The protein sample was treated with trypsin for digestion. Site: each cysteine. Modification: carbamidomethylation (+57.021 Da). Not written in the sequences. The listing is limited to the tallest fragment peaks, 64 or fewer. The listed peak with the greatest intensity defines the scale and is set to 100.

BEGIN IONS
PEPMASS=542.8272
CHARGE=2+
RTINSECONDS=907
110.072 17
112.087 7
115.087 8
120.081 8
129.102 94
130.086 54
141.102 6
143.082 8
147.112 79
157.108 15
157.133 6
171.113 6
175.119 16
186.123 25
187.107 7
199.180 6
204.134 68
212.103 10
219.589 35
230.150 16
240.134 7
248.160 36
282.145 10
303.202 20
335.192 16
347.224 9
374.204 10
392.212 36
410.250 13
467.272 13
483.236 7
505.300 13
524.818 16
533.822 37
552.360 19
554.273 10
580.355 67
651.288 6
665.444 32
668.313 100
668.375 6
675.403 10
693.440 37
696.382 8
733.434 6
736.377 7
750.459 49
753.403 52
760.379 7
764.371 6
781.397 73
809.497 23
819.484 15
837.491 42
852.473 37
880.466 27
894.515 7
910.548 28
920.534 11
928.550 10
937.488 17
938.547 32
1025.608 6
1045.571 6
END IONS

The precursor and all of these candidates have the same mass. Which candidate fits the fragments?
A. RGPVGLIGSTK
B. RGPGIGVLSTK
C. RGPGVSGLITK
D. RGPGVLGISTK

The peptide is RGPVGLIGSTK (A). Totals of matched b and y ions: 15 for A, 7 for B, 6 for C and 10 for D.

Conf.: almost certain
Marked peaks:
m/z 129.10: y1-H2O
m/z 147.11: y1
m/z 580.36: b6
m/z 130.09: y1-NH3
m/z 750.46: b8
m/z 837.49: b9
m/z 693.44: b7
m/z 533.82: parent-H2O++
m/z 248.16: y2
m/z 392.21: y4
m/z 938.55: b10
m/z 665.44: a7
m/z 910.55: a10
m/z 809.50: a9
m/z 552.36: a6
m/z 335.19: y3
m/z 230.15: y2-H2O
m/z 819.48: b9-H2O
m/z 467.27: b5
m/z 505.30: y5
m/z 410.25: b4
m/z 920.53: b10-H2O
m/z 374.20: y4-H2O
m/z 675.40: y7
m/z 928.55: y10
m/z 347.22: b7++
m/z 112.09: imm R-NH3
m/z 733.43: b8-NH3
m/z 171.11: GL internal